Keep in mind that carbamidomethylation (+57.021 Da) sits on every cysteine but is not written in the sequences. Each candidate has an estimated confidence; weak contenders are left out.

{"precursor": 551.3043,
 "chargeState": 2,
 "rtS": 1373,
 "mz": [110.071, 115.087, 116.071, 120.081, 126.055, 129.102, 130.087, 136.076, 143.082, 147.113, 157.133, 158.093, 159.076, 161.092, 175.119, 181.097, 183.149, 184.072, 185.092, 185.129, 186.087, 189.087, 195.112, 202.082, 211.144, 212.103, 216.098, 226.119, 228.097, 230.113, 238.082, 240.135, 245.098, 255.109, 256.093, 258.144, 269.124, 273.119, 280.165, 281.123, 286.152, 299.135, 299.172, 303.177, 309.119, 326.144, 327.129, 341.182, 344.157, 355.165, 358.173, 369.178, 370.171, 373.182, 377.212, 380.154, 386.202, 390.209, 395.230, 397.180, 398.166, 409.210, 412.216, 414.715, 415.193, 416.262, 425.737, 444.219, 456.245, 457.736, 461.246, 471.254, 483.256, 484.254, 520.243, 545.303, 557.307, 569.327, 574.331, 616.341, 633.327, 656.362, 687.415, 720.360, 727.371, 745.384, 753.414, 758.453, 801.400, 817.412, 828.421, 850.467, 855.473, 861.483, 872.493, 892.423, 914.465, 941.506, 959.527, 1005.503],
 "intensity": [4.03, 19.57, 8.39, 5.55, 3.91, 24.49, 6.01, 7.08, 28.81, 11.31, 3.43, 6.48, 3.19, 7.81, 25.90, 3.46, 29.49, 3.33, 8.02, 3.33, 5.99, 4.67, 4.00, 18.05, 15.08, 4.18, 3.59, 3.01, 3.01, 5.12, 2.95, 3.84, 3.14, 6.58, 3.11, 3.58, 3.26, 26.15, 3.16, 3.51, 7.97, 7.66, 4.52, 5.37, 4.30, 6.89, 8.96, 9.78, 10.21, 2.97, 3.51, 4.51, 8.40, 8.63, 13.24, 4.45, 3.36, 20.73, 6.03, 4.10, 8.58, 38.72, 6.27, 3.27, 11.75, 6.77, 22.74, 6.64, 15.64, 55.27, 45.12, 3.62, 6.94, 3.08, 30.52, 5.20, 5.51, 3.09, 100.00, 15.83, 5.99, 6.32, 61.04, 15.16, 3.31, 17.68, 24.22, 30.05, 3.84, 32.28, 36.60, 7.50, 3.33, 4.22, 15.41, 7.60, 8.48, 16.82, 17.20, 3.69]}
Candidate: AASNAILASQR 99%
Monoisotopic mass: 1100.5938 Da; Explained intensity: 46%; Bonds covered: 9 of 10; Observed mass: 1100.594 Da
Identified fragments: y5 574.331, y6 687.415, y4 461.246, y7 758.453, b2 143.082, internal-ASN 273.119, y1 175.119, y3 390.209, a2 115.087, internal-SN 202.082, y9 959.527, y8 872.493, b5 415.193, b4 344.157, b4-NH3 327.129, y3-NH3 373.182, b5-NH3 398.166, y2-NH3 286.152, b4-H2O 326.144, y4-NH3 444.219, internal-ASN-H2O 255.109, y1-NH3 158.093, internal-NA 186.087, y5-NH3 557.307, y2 303.177, b3 230.113, internal-NAI 299.172, b3-H2O 212.103, b5-H2O 397.180, internal-SQ 216.098, internal-AI-CO 157.133, internal-SNAI 386.202, internal-SN-H2O 184.072, internal-AI 185.129, y8-NH3 855.473, internal-AS 159.076

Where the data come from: Conditions of this sample: run type: standard. Precursors were fragmented using HCD. No biological sample was used; the peptides were synthesised.